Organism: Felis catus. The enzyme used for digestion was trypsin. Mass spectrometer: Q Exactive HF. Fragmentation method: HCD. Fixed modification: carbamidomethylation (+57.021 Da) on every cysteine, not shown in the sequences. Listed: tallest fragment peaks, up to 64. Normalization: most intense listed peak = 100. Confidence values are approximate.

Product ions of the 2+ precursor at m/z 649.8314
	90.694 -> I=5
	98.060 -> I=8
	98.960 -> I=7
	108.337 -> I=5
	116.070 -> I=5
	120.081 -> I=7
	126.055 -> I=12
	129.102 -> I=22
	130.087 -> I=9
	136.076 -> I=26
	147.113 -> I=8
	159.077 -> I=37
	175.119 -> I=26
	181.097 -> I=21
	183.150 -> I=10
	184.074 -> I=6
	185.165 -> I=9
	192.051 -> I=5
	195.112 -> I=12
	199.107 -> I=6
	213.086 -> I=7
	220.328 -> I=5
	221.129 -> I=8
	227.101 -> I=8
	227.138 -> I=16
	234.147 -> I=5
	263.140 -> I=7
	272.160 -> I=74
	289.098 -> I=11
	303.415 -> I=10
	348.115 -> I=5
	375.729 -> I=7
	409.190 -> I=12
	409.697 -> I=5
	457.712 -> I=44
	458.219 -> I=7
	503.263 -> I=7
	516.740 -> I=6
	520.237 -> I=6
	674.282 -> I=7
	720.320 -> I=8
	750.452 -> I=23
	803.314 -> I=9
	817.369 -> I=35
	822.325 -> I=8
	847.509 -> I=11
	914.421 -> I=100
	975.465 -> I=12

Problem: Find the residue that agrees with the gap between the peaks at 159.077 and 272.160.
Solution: It works out to 113.083, which fits leucine or isoleucine (L/I) (residue mass 113.084).

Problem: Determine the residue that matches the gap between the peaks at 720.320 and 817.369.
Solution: The residue mass of proline (P) is 97.053, which matches the gap of 97.049.

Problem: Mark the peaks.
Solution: {"175.119": "y1", "520.237": "y4", "720.320": "y6", "817.369": "y7", "409.190": "y7²⁺", "914.421": "y8", "457.712": "y8²⁺", "159.077": "b2", "272.160": "b3", "195.112": "internal-PP", "199.107": "internal-PE-CO", "227.101": "internal-PE"}

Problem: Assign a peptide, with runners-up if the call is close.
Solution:
* SALLPPEASEER | 0.99

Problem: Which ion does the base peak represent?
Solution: What appears at m/z 914.421 is y8, namely the last 8 residues (PPEASEER), charge 1+.

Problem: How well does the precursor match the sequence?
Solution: Error -2.4 ppm vs. calculated m/z 649.8330.

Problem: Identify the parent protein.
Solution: Endonuclease domain containing 1 (ENDOD1, A0ABI7XBC2), residues 313 to 324.

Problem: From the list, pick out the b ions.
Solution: b2 and b3.